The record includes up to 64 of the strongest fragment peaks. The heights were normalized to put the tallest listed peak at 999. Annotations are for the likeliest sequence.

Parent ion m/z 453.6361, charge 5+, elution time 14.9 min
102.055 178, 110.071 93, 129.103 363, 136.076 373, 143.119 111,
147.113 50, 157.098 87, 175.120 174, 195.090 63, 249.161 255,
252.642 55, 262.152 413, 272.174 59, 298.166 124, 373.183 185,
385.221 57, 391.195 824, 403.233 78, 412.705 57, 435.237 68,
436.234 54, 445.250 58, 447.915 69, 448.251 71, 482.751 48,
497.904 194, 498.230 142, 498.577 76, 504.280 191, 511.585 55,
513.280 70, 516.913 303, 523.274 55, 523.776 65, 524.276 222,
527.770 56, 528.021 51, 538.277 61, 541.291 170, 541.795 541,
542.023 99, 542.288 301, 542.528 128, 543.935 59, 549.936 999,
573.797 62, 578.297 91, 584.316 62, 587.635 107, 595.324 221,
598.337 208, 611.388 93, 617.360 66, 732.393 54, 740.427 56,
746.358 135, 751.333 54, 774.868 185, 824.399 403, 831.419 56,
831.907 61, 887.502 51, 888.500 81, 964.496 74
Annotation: 175.120 = y1 | 262.152 = y2 | 391.195 = y3 | 504.280 = y4 | 252.642 = y4(2+) | 617.360 = y5 | 732.393 = y6 | 157.098 = b2 | 824.399 = b15(2+) | 549.936 = b15(3+) | 587.635 = b16(3+) | 373.183 = y3-H2O | 129.103 = a2 | 102.055 = imm(E) | 110.071 = imm(H)
Interpretation: VGPNKGEKFTHEHADLLESR
Assignment confidence: probable
Mods: none; Formula: C98H154N30O32; Calculated monoisotopic mass: 2263.1345 Da; Error: +4.2 ppm; Share of listed intensity explained: 42%; Cleavages seen: 7 of 19; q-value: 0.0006

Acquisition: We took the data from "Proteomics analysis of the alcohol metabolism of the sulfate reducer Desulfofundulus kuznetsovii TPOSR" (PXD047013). The analysed material came from Desulfofundulus sp. TPOSR. Conditions of this sample: strain: TPOSR (DSM 110707); genome: GCF_011393055.1; material: cells; treatment: lactate (20 mM) as electron donor; time: mid-exponential phase. enzyme=trypsin. Data were collected with HCD fragmentation on Orbitrap Exploris 480.